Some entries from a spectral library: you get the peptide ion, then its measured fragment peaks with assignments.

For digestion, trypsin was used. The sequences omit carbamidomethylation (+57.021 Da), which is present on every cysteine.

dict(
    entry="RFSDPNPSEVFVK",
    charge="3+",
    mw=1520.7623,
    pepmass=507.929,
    peak_list=[
    (110.072, 72),
    (120.081, 46, "F immonium"),
    (129.102, 79, "y(1)-H2O"),
    (130.087, 31, "y(1)-NH3"),
    (136.076, 54),
    (147.113, 35, "y(1)"),
    (157.097, 6),
    (159.076, 5),
    (166.061, 14),
    (167.082, 13),
    (169.134, 16),
    (171.149, 12),
    (173.129, 5),
    (175.120, 22),
    (178.054, 13),
    (183.149, 24),
    (187.144, 20),
    (197.128, 15, "y(3) 2+"),
    (199.144, 4),
    (200.140, 10),
    (201.124, 6),
    (204.134, 5),
    (210.025, 29),
    (211.143, 5),
    (212.102, 22),
    (215.140, 4),
    (218.150, 26),
    (223.155, 4),
    (234.124, 10),
    (240.134, 5),
    (246.182, 4, "y(2)"),
    (251.151, 20),
    (267.115, 15),
    (268.167, 5),
    (288.203, 13),
    (329.182, 10),
    (336.657, 4),
    (367.234, 12),
    (391.210, 6, "b(3)"),
    (403.223, 20, "y(7) 2+"),
    (413.203, 5, "internal PSEV"),
    (460.278, 5),
    (476.234, 4),
    (492.320, 4, "y(4)"),
    (496.277, 11),
    (506.236, 100, "b(4)"),
    (506.306, 5),
    (521.747, 4),
    (559.346, 22),
    (560.268, 5),
    (599.334, 14),
    (603.287, 22, "b(5)"),
    (609.360, 5),
    (620.316, 10),
    (621.358, 5, "y(5)"),
    (708.397, 10, "y(6)"),
    (717.338, 19, "b(6)"),
    (728.378, 5),
    (755.463, 15),
    (785.395, 15),
    (805.444, 35, "y(7)"),
    (807.443, 4),
    (866.424, 6),
    (1043.476, 7)
]
)
Confidence: 0.99